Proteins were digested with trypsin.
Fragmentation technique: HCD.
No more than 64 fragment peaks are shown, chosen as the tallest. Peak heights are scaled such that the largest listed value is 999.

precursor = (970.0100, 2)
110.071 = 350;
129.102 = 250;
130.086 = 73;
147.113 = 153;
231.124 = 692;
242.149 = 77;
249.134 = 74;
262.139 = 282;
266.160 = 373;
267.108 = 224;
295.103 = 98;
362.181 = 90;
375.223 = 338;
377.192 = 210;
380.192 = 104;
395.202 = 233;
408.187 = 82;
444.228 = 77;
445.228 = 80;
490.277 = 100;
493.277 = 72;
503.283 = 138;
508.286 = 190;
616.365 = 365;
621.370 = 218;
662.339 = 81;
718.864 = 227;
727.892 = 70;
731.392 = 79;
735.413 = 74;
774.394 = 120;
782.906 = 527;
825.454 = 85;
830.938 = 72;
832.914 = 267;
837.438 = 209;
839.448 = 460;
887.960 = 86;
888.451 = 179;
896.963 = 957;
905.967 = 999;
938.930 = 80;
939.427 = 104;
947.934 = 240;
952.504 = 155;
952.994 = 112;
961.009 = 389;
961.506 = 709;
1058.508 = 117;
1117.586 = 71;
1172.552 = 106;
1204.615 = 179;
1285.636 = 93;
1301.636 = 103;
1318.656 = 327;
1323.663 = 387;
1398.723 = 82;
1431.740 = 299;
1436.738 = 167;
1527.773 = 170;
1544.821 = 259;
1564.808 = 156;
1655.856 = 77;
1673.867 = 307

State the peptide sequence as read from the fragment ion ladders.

The precursor sits at m/z 970.0100 with charge 2+, so the neutral mass is 1938.005 Da.

For the y series, read from the C-terminus and start from water plus a proton (19.018):
y1 147.113: +128.095 = K
y2 262.139: +115.026 = D
y3 375.223: +113.084 = L/I
y4 503.283: +128.060 = Q
y5 616.365: +113.082 = L/I
y6 731.392: +115.027 = D
y? 1117.586: +386.194 = residues not identified by this step
y? 1204.615: +87.029 = S
y? 1318.656: +114.041 = N
y? 1431.740: +113.084 = L/I
y? 1544.821: +113.081 = L/I
y? 1673.867: +129.046 = E
Taking the last y ion from MH+ leaves 265.15 = possibly H + K

b ladder from the N-terminus, baseline proton = 1.007:
b2 266.160: +265.153 = possibly H + K
b3 395.202: +129.042 = E
b4 508.286: +113.084 = L/I
b5 621.370: +113.084 = L/I
b6 735.413: +114.043 = N
b? 1323.663: +588.250 = residues not identified by this step
b? 1436.738: +113.075 = L/I
b? 1564.808: +128.070 = Q
Between the last b ion and the whole peptide (MH+ - H2O): 356.19 = residues not identified by this step

Putting the steps together: <265.153>ELLNS<386.194>DLQLDK. This is not a full sequence. Mass does not tell L from I, so L stands for either.

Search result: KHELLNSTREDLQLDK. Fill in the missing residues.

- KH: calculated 265.154, observed 265.153
- TRE: calculated 386.191, observed 386.194
The peptide's calculated mass is 1938.017 Da.

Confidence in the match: confident
Fragment annotation:
110.071 → imm. H
129.102 → y1-H2O+
130.086 → y1-NH3+
147.113 → y1+
242.149 → LQ internal
249.134 → b2-NH3+
262.139 → y2+
266.160 → b2+
267.108 → HE internal
362.181 → HEL-H2O internal
375.223 → y3+
377.192 → b3-H2O+
380.192 → HEL internal
395.202 → b3+
490.277 → b4-H2O+
493.277 → HELL internal
503.283 → y4+
508.286 → b4+
616.365 → y5+
621.370 → b5+
662.339 → b11++
731.392 → y6+
735.413 → b6+
774.394 → b13-NH3++
782.906 → b13++
830.938 → b14-NH3++
837.438 → y14++
839.448 → b14++
887.960 → b15-H2O++
888.451 → b15-NH3++
896.963 → b15++
905.967 → y15++
961.009 → p-H2O++
961.506 → p-NH3++
1117.586 → y9+
1204.615 → y10+
1301.636 → y11-NH3+
1318.656 → y11+
1323.663 → b11+
1431.740 → y12+
1436.738 → b12+
1544.821 → y13+
1564.808 → b13+
1655.856 → y14-H2O+
1673.867 → y14+